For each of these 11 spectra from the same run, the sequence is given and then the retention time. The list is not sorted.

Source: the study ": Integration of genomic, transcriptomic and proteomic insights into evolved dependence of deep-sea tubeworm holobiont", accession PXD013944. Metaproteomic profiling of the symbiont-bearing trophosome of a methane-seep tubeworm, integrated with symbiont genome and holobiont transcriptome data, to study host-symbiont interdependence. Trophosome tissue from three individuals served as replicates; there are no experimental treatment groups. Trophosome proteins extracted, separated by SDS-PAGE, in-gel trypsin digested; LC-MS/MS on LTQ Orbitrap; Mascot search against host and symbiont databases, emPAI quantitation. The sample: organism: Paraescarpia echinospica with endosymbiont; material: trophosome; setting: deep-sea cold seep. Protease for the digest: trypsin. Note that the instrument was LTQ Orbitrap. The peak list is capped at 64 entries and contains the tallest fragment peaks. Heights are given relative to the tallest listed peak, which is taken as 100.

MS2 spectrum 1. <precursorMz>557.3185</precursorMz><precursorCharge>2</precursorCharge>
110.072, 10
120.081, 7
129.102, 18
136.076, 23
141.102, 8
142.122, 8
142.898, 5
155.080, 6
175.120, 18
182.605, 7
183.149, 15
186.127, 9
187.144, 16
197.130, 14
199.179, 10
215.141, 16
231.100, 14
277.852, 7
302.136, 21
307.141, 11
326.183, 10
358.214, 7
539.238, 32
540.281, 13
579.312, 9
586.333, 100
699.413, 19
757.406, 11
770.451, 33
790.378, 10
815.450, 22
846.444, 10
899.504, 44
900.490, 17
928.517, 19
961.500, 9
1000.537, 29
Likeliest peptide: ITEALPNSLR (confident)
Peak annotations:
- y5, 586.333
- y8, 899.504
- y7, 770.451
- y9, 1000.537
- internal TEA, 302.136
- y6, 699.413
- y1, 175.120
- b2, 215.141
- a2, 187.144
- internal TE, 231.100
- b2-18, 197.130
- y3-17, 358.214
RT (min): 37.3

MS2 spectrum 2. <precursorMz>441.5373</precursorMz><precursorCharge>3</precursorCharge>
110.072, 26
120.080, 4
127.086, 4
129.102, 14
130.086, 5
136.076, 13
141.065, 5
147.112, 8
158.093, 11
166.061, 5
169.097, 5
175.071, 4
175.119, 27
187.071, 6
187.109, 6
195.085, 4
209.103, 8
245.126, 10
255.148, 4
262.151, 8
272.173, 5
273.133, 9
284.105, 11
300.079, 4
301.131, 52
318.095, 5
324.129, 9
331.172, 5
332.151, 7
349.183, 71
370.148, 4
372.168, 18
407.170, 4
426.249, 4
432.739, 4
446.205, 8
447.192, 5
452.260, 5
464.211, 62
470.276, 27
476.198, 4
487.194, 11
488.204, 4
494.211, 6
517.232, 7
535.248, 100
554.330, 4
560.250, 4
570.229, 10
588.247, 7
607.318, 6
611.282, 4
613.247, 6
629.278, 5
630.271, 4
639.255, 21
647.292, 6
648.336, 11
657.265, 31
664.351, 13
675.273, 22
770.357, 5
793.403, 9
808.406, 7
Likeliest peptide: YHADTSIADSSR (confident)
Peak annotations:
- y5, 535.248
- y3, 349.183
- y4, 464.211
- b2, 301.131
- b6-18, 657.265
- y1, 175.119
- immonium H, 110.072
- b6, 675.273
- b3, 372.168
- immonium Y, 136.076
- b4, 487.194
- y1-17, 158.093
- y6, 648.336
- y2-17, 245.126
- b5-18, 570.229
- internal HAD, 324.129
- a2, 273.133
- y4-18, 446.205
- internal HA, 209.103
- y2, 262.151
- y5-18, 517.232
- b5, 588.247
- internal AD, 187.071
- y3-18, 331.172
- b7-18, 770.357
- a5, 560.250
- internal SS, 175.071
RT (min): 18.6

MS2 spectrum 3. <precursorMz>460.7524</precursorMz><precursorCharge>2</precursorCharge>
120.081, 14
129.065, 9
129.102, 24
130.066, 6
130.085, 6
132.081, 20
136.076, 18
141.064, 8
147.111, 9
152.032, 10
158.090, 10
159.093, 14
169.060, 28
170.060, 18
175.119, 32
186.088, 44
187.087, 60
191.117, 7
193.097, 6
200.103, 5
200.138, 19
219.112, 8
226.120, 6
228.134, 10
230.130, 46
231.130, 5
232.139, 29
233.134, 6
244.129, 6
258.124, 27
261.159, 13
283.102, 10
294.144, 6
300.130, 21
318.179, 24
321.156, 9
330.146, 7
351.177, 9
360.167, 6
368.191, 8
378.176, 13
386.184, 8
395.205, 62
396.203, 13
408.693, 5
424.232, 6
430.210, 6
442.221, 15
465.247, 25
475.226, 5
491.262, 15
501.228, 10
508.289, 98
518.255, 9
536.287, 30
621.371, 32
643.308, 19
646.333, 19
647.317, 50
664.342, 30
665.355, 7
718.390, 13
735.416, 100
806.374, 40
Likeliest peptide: GQNILGYR (confident)
Peak annotations:
- y6, 735.416
- y4, 508.289
- y3, 395.205
- b2, 186.088
- y1, 175.119
- y5, 621.371
- b2-17, 169.060
- b3, 300.130
- internal NI-28, 200.138
- immonium Y, 136.076
- y4-17, 491.262
- y3-17, 378.176
- y6-17, 718.390
- a2, 158.090
- b3-17, 283.102
- internal NI, 228.134
- y2-17, 321.156
RT (min): 31.4

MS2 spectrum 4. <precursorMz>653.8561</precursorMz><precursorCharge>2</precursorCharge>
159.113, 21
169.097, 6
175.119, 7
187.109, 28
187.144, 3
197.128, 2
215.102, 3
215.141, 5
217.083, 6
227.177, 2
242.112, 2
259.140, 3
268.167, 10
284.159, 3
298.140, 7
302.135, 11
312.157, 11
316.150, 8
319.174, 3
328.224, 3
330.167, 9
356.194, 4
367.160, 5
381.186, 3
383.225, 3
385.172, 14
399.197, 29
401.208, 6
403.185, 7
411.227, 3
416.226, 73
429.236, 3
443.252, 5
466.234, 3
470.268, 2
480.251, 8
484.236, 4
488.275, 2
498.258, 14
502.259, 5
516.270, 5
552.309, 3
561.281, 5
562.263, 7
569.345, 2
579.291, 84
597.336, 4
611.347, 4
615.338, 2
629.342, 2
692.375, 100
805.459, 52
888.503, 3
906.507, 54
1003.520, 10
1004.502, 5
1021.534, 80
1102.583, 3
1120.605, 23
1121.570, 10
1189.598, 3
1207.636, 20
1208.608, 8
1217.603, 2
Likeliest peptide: VSVDTLLYPGSR (confident)
Peak annotations:
- y6, 692.375
- y5, 579.291
- y9, 1021.534
- y4, 416.226
- y8, 906.507
- y7, 805.459
- y4-17, 399.197
- b2, 187.109
- y10, 1120.605
- a2, 159.113
- y11, 1207.636
- internal SVD, 302.135
- internal DTL-18, 312.157
- b3-18, 268.167
- y9-18, 1003.520
- internal DTL, 330.167
- internal VDT, 316.150
- internal SVDT, 403.185
- y5-17, 562.263
- y1, 175.119
- internal VDT-18, 298.140
- internal DT, 217.083
- b4, 401.208
- b2-18, 169.097
- internal DTLL, 443.252
- y9-17, 1004.502
- y5-18, 561.281
- internal TL, 215.141
- internal VD, 215.102
- internal VDTL, 429.236
- y10-18, 1102.583
- internal TL-28, 187.144
- internal TLL, 328.224
- y3, 319.174
- y8-18, 888.503
- internal PGS, 242.112
- internal LL, 227.177
- b6, 615.338
- internal TL-18, 197.128
RT (min): 62.3

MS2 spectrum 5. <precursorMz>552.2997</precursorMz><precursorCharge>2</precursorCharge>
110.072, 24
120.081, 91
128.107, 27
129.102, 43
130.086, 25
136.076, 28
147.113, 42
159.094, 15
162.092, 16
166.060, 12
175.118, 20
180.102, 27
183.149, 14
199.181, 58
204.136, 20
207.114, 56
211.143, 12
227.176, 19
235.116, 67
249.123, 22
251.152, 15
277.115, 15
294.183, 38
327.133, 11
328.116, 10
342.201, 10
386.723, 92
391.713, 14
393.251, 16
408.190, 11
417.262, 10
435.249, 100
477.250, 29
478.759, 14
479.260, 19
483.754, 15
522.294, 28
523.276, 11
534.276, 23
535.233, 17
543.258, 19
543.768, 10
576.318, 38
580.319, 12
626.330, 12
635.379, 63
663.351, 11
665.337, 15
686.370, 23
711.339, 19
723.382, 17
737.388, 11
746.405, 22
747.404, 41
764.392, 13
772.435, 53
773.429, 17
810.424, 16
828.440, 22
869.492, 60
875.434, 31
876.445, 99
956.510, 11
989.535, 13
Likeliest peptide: FSPHLEVFK (confident)
Peak annotations:
- y7^2+, 435.249
- y6^2+, 386.723
- immonium F, 120.081
- b4^2+, 235.116
- y5, 635.379
- y7, 869.492
- a2, 207.114
- y6, 772.435
- y1-18, 129.102
- y1, 147.113
- internal PHLEV, 576.318
- y2, 294.183
- internal PHLE, 477.250
- y4, 522.294
- y1-17, 130.086
- immonium H, 110.072
- b6, 711.339
- internal HLEV, 479.260
- internal PHLEVF, 723.382
- b7, 810.424
- y3, 393.251
- internal HL, 251.152
- y8^2+, 478.759
- y8, 956.510
- internal LEV, 342.201
RT (min): 43.1

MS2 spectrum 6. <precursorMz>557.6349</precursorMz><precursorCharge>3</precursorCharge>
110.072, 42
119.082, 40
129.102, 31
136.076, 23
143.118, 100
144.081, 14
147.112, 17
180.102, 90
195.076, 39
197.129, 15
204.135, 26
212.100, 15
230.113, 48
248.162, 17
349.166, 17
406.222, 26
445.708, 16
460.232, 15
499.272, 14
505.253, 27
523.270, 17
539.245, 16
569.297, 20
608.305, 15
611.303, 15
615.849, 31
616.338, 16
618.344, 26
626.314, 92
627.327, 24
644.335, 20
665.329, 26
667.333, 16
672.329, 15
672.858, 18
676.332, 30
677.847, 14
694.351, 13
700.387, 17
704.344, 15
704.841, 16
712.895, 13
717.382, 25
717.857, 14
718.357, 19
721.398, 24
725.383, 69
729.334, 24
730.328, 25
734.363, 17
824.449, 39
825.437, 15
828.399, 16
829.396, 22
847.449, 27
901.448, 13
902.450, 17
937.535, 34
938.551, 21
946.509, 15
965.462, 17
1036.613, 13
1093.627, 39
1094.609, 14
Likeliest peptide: TQPNHGVLVVGYGTTK (confident)
Peak annotations:
- y6, 626.314
- y7, 725.383
- b2, 230.113
- immonium H, 110.072
- y8, 824.449
- y11, 1093.627
- y9, 937.535
- y1-18, 129.102
- y12^2+, 615.849
- b8, 847.449
- internal PNHGV, 505.253
- y4, 406.222
- y14^2+, 721.398
- immonium Y, 136.076
- y5, 569.297
- y13^2+, 672.858
- b7, 734.363
- y1, 147.112
- y2, 248.162
- y6-18, 608.305
- b9, 946.509
- b2-18, 212.100
- y10, 1036.613
RT (min): 28.8

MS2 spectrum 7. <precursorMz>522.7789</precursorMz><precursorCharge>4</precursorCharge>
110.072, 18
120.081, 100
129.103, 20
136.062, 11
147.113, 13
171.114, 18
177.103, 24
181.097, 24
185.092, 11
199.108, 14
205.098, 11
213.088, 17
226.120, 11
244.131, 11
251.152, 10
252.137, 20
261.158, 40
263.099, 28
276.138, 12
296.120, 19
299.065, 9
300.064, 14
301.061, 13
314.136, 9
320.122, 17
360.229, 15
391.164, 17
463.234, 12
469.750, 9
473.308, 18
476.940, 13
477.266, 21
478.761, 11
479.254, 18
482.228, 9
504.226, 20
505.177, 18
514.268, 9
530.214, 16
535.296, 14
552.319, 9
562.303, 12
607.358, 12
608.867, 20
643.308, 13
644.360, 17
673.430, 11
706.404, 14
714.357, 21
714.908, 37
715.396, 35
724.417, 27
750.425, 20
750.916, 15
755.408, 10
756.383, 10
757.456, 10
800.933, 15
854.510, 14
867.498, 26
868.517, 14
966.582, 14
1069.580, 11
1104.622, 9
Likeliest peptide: AGFDPTAPDLHVGHTVLVNK (confident)
Peak annotations:
- immonium F, 120.081
- y2, 261.158
- y13^2+, 714.908
- y8, 867.498
- y1-18, 129.103
- y14^2+, 750.425
- y11^2+, 608.867
- y4, 473.308
- immonium H, 110.072
- b4, 391.164
- y3, 360.229
- y9, 966.582
- y1, 147.113
- y13^3+, 476.940
- internal PDLH, 463.234
- b3, 276.138
- internal PDLHV, 562.303
- y6, 673.430
- y2-17, 244.131
- internal DPT, 314.136
- y10^2+, 552.319
- internal PTAPD, 482.228
RT (min): 50.4

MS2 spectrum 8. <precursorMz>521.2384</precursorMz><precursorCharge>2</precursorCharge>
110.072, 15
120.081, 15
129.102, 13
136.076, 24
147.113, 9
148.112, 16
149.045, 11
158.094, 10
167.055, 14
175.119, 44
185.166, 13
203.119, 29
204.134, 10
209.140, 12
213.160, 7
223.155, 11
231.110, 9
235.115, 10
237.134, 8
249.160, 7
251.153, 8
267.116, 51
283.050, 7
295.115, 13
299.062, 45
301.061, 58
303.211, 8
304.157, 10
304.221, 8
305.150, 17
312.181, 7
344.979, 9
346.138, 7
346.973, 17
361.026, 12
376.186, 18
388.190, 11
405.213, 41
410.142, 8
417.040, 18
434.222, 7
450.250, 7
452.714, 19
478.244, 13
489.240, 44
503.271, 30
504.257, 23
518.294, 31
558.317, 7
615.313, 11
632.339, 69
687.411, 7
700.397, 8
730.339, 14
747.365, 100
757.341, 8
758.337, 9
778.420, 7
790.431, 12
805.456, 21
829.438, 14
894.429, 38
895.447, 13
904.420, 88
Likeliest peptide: M[Oxidation]FDNLTER (confident)
Peak annotations:
- y6, 747.365
- y5, 632.339
- a2, 267.116
- y1, 175.119
- precursor-64^2+, 489.240
- y3, 405.213
- y7, 894.429
- y4, 518.294
- immonium F, 120.081
- y6-17, 730.339
- b2, 295.115
- y5-17, 615.313
- y3-17, 388.190
- y2, 304.157
- y1-17, 158.094
- b3, 410.142
- b3-64, 346.138
RT (min): 28.5

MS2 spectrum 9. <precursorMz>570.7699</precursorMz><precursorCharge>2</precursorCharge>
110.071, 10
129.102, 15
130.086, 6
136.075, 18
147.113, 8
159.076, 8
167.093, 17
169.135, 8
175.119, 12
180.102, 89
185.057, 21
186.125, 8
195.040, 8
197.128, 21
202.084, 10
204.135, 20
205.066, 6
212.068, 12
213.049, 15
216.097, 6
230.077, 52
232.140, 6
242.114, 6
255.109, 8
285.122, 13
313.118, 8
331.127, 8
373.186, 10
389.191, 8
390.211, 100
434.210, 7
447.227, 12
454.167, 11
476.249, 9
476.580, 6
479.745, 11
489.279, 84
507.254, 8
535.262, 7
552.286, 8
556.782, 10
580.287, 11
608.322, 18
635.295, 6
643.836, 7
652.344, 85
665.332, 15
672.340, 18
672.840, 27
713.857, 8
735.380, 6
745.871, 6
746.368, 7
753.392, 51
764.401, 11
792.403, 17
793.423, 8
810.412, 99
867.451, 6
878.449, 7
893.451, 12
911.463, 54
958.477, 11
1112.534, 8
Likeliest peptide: DNTGTYVGTGR (confident)
Peak annotations:
- y4, 390.211
- y8, 810.412
- y6, 652.344
- y5, 489.279
- y9, 911.463
- b2, 230.077
- y7, 753.392
- immonium Y, 136.075
- y8-18, 792.403
- b2-17, 213.049
- y1, 175.119
- y9-18^2+, 447.227
- y9-18, 893.451
- b2-18, 212.068
- a2, 202.084
- y4-17, 373.186
- b3-18, 313.118
- b3, 331.127
- internal TG, 159.076
- internal NT, 216.097
- y2, 232.140
- y7-18, 735.380
RT (min): 20.1

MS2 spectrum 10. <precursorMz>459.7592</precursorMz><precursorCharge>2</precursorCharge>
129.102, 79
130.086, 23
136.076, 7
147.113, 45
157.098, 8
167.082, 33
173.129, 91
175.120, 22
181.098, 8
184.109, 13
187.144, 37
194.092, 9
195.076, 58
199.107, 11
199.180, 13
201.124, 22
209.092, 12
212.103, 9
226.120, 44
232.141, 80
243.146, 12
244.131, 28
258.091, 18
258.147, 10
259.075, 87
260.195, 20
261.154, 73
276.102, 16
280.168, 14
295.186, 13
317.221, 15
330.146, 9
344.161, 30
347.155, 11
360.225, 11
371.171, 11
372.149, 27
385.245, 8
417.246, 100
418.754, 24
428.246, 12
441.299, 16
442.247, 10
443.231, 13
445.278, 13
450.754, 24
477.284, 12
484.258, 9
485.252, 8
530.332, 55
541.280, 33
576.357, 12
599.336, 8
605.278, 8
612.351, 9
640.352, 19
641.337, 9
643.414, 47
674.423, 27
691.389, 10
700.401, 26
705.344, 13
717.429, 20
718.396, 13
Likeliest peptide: QM[Oxidation]IIGVNK (confident)
Peak annotations:
- y4, 417.246
- b2-17, 259.075
- y1-18, 129.102
- y2, 261.154
- y5, 530.332
- y6, 643.414
- y1, 147.113
- b5-18, 541.280
- y2-17, 244.131
- precursor-18^2+, 450.754
- y1-17, 130.086
- b6-18, 640.352
- b2-18, 258.091
- b2, 276.102
- y2-18, 243.146
- y3, 360.225
- b3-18, 371.171
- b4-18, 484.258
- b2-64, 212.103
- b6-17, 641.337
RT (min): 21.1

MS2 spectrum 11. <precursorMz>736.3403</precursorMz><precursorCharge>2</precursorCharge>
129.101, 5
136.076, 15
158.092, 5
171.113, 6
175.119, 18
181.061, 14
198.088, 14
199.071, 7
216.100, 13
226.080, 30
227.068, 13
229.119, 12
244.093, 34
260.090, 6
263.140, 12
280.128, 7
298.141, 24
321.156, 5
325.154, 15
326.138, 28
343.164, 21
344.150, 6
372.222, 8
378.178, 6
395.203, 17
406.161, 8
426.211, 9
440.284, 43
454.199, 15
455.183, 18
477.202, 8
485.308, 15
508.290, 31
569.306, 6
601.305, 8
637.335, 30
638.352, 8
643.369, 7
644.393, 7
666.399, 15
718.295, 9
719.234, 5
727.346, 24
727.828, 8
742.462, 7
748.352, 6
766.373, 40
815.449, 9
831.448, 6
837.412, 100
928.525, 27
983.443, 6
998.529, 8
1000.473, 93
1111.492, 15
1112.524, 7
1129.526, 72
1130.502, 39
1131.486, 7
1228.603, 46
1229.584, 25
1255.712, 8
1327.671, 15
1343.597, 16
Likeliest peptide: QDVEYAEELGYR (confident)
Peak annotations:
- y7, 837.412
- y8, 1000.473
- y9, 1129.526
- y10, 1228.603
- y6, 766.373
- b2, 244.093
- y4, 508.290
- y5, 637.335
- b2-18, 226.080
- b3-17, 326.138
- precursor-18^2+, 727.346
- b3, 343.164
- y1, 175.119
- b4-17, 455.183
- y3, 395.203
- y11, 1343.597
- b4-18, 454.199
- immonium Y, 136.076
- b3-18, 325.154
- y9-18, 1111.492
- b2-17, 227.068
- a2, 216.100
- internal VE, 229.119
- precursor-17^2+, 727.828
- internal LG, 171.113
- y3-17, 378.178
- y8-17, 983.443
- y6-18, 748.352
- y2-17, 321.156
- y1-17, 158.092
RT (min): 50.8